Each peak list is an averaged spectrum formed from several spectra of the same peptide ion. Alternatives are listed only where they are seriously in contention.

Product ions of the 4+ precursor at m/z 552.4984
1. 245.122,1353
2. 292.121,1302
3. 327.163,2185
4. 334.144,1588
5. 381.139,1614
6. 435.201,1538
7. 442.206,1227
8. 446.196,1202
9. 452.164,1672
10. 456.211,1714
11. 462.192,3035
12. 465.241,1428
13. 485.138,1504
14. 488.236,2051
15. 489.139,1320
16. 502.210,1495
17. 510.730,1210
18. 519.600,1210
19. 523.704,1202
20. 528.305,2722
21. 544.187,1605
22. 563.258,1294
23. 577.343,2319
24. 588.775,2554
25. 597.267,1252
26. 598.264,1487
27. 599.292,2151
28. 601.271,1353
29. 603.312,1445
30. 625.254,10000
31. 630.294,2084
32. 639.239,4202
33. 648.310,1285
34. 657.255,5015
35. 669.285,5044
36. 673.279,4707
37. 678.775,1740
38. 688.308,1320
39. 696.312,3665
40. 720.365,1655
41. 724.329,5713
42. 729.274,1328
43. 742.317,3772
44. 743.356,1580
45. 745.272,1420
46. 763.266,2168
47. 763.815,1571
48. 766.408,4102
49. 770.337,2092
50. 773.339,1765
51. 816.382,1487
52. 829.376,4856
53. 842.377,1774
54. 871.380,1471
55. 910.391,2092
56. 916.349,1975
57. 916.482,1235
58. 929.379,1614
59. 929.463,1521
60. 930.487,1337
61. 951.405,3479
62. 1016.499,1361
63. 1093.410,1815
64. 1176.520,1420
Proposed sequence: KSDMYVFC(+57.02)C(+57.02)SYTHNVAPK
Assignment confidence: 0.99
Other candidates: -
Modified residues: carbamidomethylation on C8 and carbamidomethylation on C9 | Molecular formula: C96H143N25O29S3 | Monoisotopic mass: 2205.9646 Da | Matched intensity: 31%
Fragment assignments:
mz,ion
528.305,y5
766.408,y7
929.463,y8
465.241,y8^2
1016.499,y9
1176.520,y10
588.775,y10^2
446.196,y11^3
742.317,y12^2
462.192,b4
625.254,b5
724.329,b6
871.380,b7
763.266,b12-NH3^2
597.267,a5

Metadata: Organism of origin: Zea mays. Fragmented by CID.